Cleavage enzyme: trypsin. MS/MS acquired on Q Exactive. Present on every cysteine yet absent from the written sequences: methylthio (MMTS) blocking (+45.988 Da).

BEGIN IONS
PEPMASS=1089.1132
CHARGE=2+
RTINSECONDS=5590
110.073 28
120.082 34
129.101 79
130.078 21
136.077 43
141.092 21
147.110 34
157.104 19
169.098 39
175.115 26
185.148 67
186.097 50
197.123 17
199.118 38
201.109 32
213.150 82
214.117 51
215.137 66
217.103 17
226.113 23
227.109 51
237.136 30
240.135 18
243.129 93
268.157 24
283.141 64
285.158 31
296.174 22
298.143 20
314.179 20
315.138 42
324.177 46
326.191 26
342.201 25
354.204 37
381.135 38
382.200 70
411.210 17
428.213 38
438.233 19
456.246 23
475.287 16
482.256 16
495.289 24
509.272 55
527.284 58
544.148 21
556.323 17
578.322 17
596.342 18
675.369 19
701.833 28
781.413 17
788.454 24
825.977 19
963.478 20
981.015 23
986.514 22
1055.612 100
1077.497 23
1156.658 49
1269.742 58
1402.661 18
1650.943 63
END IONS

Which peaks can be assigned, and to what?
y1 +K at 147.110 | y4 +EAK at 475.287 | y6 +AE at 675.369 | y7 +L at 788.454 | y10 +PAV at 1055.612 | y11 +T at 1156.658 | y12 +L at 1269.742 | y16 at 1650.943 | y16^2+ at 825.977 | b3 +ELV at 342.201 | b4 +N at 456.246 | b5 +A at 527.284 | b4-H2O at 438.233 | b5-H2O at 509.272 | a2 at 215.137 | internal APA at 240.135 | internal NAP at 283.141 | internal VNA at 285.158 | internal PANVLT at 596.342

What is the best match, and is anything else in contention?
{"ELVNAPANVLTPAVLAEEAKK": "high, 99%"}